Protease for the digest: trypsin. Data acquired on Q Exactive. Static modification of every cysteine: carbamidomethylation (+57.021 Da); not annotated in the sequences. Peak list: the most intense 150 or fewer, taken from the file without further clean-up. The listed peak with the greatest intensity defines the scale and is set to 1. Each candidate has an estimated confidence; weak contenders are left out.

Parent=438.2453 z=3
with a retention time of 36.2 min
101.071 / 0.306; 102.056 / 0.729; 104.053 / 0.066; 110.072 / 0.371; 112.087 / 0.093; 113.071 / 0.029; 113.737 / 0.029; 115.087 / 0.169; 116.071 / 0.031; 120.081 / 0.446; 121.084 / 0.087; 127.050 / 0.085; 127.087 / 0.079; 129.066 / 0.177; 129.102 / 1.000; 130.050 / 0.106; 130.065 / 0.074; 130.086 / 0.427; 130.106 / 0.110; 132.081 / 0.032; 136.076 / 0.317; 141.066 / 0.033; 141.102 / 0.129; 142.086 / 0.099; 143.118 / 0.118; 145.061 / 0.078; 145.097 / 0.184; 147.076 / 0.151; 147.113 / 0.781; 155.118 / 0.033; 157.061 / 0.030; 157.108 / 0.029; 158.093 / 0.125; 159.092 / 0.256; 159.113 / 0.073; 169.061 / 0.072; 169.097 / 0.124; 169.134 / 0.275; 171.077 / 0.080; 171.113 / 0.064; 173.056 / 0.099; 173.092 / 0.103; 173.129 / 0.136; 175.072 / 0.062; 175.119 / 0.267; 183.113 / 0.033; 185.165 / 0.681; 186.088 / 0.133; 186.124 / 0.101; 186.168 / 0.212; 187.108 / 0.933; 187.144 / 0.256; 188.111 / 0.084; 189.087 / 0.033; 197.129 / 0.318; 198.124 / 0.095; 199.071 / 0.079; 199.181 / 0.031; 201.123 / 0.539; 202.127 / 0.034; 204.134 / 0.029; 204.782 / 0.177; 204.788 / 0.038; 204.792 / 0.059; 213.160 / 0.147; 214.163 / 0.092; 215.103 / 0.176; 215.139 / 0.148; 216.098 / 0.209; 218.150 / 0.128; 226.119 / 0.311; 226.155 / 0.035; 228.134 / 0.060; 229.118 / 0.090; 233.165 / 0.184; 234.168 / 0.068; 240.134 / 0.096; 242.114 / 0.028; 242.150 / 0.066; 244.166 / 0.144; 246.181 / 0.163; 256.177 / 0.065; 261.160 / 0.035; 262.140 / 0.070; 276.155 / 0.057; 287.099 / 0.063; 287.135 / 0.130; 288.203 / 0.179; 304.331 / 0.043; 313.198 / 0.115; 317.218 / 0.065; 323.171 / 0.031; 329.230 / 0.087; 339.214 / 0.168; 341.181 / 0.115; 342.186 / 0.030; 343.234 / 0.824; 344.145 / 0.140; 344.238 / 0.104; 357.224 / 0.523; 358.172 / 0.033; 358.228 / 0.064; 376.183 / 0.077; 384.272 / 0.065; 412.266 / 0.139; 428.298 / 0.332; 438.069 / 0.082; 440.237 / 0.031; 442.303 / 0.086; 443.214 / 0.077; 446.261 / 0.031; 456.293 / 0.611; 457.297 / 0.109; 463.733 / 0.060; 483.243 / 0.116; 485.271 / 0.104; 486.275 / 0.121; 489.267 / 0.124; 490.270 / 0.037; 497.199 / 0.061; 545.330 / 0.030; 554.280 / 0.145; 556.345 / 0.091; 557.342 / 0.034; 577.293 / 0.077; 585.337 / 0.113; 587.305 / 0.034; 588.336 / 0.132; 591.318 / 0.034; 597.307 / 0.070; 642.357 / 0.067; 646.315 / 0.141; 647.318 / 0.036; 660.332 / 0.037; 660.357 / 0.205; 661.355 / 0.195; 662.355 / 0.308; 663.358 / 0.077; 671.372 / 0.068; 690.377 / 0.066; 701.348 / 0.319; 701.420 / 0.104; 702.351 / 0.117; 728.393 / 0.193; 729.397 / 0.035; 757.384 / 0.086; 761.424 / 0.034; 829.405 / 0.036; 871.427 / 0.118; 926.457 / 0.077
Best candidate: RVTVEGDNVPVK, 99%
Monoisotopic mass: 1311.7147 Da
Cleavages seen: 10 of 11
Interpreted peaks: 102.056 imm. E; 112.087 imm. R-NH3; 120.081 b2-NH3^2; 129.102 y1-H2O; 130.086 y1-NH3; 147.113 y1; 246.181 y2; 256.177 b2; 287.099 int. GDN; 329.230 a3; 339.214 b3-H2O; 343.234 y3; 344.238 y3 M+1; 357.224 b3; 358.228 b3 M+1; 428.298 a4; 442.303 y4; 456.293 b4; 457.297 b4 M+1; 556.345 y5; 557.342 a5; 585.337 b5; 642.357 b6; 671.372 y6; 728.393 y7; 729.397 y7 M+1; 757.384 b7; 871.427 b8